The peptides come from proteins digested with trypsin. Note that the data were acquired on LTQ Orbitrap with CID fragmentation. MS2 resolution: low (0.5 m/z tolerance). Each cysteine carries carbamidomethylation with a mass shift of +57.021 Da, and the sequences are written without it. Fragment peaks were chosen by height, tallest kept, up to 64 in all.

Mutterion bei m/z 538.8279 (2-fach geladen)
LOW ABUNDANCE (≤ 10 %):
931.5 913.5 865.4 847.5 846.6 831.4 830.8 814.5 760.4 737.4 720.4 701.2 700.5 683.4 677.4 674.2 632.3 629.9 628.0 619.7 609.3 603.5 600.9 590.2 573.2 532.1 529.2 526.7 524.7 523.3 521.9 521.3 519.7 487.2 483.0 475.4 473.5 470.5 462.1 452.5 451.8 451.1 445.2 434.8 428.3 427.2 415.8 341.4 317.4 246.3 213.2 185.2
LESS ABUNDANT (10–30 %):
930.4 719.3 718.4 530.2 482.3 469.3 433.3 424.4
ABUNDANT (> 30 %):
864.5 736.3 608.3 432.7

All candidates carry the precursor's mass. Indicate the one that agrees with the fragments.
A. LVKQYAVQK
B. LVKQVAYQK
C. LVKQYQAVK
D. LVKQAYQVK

C fits best.

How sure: secure
Marked peaks: a2 = 185.2; b2 = 213.2; y2 = 246.3; y3 = 317.4; b3 = 341.4; y4-H2O = 427.2; y7^2+ = 432.7; y4 = 445.2; b4 = 469.3; y8^2+ = 482.3; y5 = 608.3; y5 iso1 = 609.3; b5 = 632.3; y6-H2O = 718.4; y6 = 736.3; y6 iso1 = 737.4; b6 = 760.4; b7 = 831.4; y7 = 864.5; y7 iso1 = 865.4; b8-NH3 = 913.5; b8 = 930.4; b8 iso1 = 931.5